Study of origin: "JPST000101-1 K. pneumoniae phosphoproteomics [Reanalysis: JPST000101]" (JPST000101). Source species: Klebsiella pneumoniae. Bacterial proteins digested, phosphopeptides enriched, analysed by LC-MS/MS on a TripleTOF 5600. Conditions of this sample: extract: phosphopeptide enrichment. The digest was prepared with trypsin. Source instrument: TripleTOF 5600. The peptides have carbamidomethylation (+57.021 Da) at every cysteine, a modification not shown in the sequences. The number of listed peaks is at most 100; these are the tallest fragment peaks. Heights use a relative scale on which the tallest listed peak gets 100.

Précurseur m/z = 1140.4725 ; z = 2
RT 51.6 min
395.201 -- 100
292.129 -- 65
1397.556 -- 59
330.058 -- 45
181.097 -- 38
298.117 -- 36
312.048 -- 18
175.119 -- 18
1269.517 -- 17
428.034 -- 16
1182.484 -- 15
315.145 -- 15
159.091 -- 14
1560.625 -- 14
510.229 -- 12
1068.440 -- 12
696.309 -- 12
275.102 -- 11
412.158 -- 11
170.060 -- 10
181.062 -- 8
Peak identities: 175.119 [y1 +R], 395.201 [y3 +GY], 510.229 [y4 +D], 696.309 [y5 +W], 1068.440 [y8 +ENE], 1182.484 [y9 +N], 1269.517 [y10 +S], 1397.556 [y12 +GA], 1560.625 [y13 +Y], 292.129 [b2 +YQ], 275.102 [b2-NH3], 315.145 [int QW], 159.091 [immonium W]
Likeliest peptide: YQWQNYGASNENEWDGYR (confident)
Chemical formula: C101H130N28O34
Calculated mass: 2278.9304 Da
Intensity explained: 67%
Neutral mass: 2278.930 Da
Order taken from the database: Y1-Q2, W3-N5, G7-A8, E11-E13, G16-Y17